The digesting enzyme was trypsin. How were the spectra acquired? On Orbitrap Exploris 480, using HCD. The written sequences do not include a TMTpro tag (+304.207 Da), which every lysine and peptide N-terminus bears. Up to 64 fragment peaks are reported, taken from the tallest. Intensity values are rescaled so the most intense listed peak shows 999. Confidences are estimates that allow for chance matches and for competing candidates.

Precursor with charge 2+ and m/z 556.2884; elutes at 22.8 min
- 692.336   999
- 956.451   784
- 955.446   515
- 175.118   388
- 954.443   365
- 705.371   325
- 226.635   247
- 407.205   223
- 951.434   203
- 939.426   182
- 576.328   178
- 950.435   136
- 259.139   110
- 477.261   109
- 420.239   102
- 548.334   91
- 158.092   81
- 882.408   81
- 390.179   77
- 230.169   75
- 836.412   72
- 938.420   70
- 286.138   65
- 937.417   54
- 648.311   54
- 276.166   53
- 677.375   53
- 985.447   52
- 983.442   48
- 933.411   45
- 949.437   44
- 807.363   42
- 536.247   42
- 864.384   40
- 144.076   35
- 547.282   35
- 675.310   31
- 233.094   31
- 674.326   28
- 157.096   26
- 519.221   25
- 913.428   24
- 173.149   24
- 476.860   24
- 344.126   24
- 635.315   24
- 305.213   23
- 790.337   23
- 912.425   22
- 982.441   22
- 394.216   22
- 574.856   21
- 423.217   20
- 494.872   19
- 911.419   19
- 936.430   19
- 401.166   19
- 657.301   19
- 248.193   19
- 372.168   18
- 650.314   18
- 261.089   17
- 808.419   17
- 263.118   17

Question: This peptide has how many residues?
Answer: 7 amino acid residues.

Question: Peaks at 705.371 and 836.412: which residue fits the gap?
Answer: The gap is 131.041, which matches methionine (M), residue mass 131.040.

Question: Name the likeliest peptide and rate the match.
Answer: DGVEMTR (confident)

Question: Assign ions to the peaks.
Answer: y6 (692.34); y1 (175.12); b4 (705.37); y3 (407.21); b3 (576.33); y2-NH3 (259.14); b2 (477.26); b1 (420.24); a3 (548.33); y1-NH3 (158.09); y3-NH3 (390.18); b5 (836.41); internal GVE (286.14); y2 (276.17); a4 (677.38); y4 (536.25); prec-H2O^2 (547.28); y6-NH3 (675.31); internal MT (233.09); y6-H2O (674.33); internal GV (157.10); y4-NH3 (519.22); y5 (635.32); tag ion (305.21); internal EM (261.09); a5 (808.42)

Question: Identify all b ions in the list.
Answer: b1, b2, b3, b4 and b5.

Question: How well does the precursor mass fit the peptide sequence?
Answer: The theoretical m/z is 556.2905, which gives an error of -3.7 ppm.

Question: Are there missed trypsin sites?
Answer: None.